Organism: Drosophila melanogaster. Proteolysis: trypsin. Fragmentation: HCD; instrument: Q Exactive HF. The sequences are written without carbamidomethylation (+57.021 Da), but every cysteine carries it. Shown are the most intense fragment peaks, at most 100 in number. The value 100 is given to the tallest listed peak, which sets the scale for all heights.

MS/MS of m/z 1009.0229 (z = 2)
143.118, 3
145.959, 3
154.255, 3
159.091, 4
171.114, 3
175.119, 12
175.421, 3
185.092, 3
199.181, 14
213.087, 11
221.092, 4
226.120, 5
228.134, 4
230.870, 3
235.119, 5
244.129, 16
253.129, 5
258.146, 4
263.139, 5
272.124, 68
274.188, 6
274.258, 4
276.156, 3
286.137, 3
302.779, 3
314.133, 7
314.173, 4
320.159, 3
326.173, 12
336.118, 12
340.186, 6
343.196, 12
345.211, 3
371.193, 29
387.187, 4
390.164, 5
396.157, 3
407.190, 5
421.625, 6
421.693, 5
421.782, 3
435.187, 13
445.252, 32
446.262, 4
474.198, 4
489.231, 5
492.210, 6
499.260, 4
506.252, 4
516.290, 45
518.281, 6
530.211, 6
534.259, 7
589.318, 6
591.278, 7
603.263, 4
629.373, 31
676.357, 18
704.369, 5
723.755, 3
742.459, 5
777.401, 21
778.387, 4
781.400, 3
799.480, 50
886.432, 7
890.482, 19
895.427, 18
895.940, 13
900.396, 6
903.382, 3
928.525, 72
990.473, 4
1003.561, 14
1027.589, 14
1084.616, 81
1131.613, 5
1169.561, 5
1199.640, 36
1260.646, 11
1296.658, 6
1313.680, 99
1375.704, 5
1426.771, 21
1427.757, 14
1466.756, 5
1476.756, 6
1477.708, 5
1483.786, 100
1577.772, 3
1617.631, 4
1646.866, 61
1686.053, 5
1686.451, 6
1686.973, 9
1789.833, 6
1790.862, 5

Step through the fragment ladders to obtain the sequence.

For the precursor at m/z 1009.0229 in charge state 2+, the neutral mass is 2016.031 Da.

The y ladder begins at 19.018 (water plus a proton) and is read from the C-terminus:
y1 175.119: +156.101 = R
y2 274.188: +99.069 = V
y4 445.252: +171.064 = a mass that would fit G + N
y5 516.290: +71.038 = A
y6 629.373: +113.083 = L/I
y7 742.459: +113.086 = L/I
y8 799.480: +57.021 = G
y9 928.525: +129.045 = E
y10 1027.589: +99.064 = V
y11 1084.616: +57.027 = G
y12 1199.640: +115.024 = D
y13 1313.680: +114.040 = N
y14 1426.771: +113.091 = L/I
y15 1483.786: +57.015 = G
y16 1646.866: +163.080 = Y
How far from the last y ion to MH+? 370.17 = a gap of unknown composition

b series, read from the N-terminus, beginning at a proton (1.007):
b 272.124: +271.117 = a mass that would fit D + R
b 371.193: +99.069 = V
b 534.259: +163.066 = Y
b 591.278: +57.019 = G
b 704.369: +113.091 = L/I

Combined: [271.117 Da]VYGLNDGVEGLLA[171.064 Da]VR. These steps give only the mass of each gap. L is written for L/I.

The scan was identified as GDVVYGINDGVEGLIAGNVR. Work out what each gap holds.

The gap of 271.117 is GDV, calculated 271.117.
The gap of 171.064 is GN, calculated 171.064.
Total: 2016.028 Da calculated, 2016.031 Da from the precursor.

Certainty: very high, 99%
Peaks accounted for:
1483.79,y15
1313.68,y13
1084.62,y11
928.53,y9
272.12,b3
1646.87,y16
799.48,y8
516.29,y5
1199.64,y12
445.25,y4
629.37,y6
371.19,b4
1426.77,y14
244.13,a3
1027.59,y10
343.20,a4
175.12,y1
591.28,b6
534.26,b5
274.19,y2
1296.66,y13-NH3
704.37,b7
742.46,y7
263.14,int(VY)
1466.76,y15-NH3
499.26,y5-NH3
314.17,int(DVV)
221.09,int(YG)
228.13,int(IN)
320.16,int(VYG)
143.12,int(GI-CO)
171.11,int(GI)
Looks chimeric with: LLPDTTDEQLLTSALEEK (2+), giving y2 276.16, y4 518.28, y5 589.32, y6 676.36, y7 777.40, y8 890.48, y12 1375.70